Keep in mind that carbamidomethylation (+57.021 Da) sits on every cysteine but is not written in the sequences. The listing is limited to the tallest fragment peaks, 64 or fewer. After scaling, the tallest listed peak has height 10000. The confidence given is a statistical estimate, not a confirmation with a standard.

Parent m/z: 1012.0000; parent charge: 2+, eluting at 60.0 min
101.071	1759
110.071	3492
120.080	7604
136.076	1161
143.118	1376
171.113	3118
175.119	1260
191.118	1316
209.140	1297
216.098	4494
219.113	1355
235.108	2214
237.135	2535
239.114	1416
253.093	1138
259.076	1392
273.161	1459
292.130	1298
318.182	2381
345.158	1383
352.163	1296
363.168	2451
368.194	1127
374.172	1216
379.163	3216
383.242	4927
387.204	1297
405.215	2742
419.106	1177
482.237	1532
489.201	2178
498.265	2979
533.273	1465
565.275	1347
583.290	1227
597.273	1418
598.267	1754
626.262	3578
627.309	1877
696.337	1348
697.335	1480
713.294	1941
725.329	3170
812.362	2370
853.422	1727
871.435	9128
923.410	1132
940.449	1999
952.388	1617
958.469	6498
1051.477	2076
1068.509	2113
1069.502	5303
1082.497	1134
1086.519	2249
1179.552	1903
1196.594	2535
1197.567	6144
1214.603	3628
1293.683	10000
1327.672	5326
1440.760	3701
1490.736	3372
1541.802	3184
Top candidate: VAFSQYLQQSPFEDHVK
Estimated probability: 99%
Formula: C93H135N23O28; Monoisotopic mass: 2021.9847 Da; Share of listed intensity explained: 69%; Bonds covered: 11 of 16; From protein: Albumin (ALB, A0A6J2DJK1); Residues: 49-65; Measured neutral mass: 2021.985 Da; Peptide ends: one end was not made by the enzyme
Matched peaks: 383.242 (y3) | 498.265 (y4) | 627.309 (y5) | 871.435 (y7) | 958.469 (y8) | 1086.519 (y9) | 1327.672 (y11) | 1490.736 (y12) | 853.422 (y14^2) | 171.113 (b2) | 318.182 (b3) | 405.215 (b4) | 533.273 (b5) | 696.337 (b6) | 940.449 (y8-18) | 1068.509 (y9-18) | 1069.502 (y9-17) | 1197.567 (y10-17) | 387.204 (b4-18) | 143.118 (a2) | 191.118 (int. AF-28) | 209.140 (int. HV-28) | 216.098 (int. SQ) | 219.113 (int. AF) | 235.108 (int. FS) | 237.135 (int. HV) | 253.093 (int. DH) | 292.130 (int. QY) | 345.158 (int. FSQ-18) | 352.163 (int. DHV) | 363.168 (int. FSQ) | 374.172 (int. PFE) | 379.163 (int. SQY) | 489.201 (int. PFED) | 626.262 (int. PFEDH) | 725.329 (int. PFEDHV) | 101.071 (imm Q) | 110.071 (imm H) | 120.080 (imm F) | 136.076 (imm Y)

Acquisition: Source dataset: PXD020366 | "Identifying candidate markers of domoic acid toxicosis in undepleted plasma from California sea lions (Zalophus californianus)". Biological source: Zalophus californianus. Conditions of this sample: material: plasma, undepleted. Proteolytic enzyme: trypsin. MS used: Orbitrap Fusion Lumos.